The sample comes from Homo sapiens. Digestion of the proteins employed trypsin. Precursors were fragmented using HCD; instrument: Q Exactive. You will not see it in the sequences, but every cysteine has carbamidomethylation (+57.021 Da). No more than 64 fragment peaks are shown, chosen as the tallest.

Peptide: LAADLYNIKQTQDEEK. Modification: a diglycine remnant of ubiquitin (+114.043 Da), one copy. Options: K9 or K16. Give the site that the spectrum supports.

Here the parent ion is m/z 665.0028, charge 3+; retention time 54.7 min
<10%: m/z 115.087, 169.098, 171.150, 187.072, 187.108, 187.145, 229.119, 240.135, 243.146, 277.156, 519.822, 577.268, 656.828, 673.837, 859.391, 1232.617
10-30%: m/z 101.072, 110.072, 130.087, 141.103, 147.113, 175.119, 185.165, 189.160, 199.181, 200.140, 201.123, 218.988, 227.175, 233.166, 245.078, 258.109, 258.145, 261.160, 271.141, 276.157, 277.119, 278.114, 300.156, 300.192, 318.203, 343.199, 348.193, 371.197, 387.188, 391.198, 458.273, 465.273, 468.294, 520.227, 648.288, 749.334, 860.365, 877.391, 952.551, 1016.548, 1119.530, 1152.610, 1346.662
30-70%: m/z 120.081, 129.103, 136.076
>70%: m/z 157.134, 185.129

The evidence from y1 at 147.113, y6 at 749.334 and y7 at 877.391 fits K9 and not K16. The modification lies on K9, hence LAADLYNIK(+114.04)QTQDEEK.

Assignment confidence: 99%
Ion assignments:
157.134 a2
185.129 b2
136.076 Imm-Y
129.103 y1-H2O
1119.530 y8
749.334 y6
201.123 internal DL-CO
147.113 y1
258.109 internal AAD
300.156 internal ADL
130.087 y1-NH3
278.114 internal YN
877.391 y7
520.227 y4
258.145 y2-H2O
860.365 y7-NH3
391.198 internal LYN
387.188 y3-H2O
1346.662 y10
101.072 Imm-Q
343.199 a4
276.157 y2
245.078 internal DE
371.197 b4
648.288 y5
229.119 internal DL
1232.617 y9
277.156 internal LY
673.837 y10++
859.391 y7-H2O
187.072 internal AD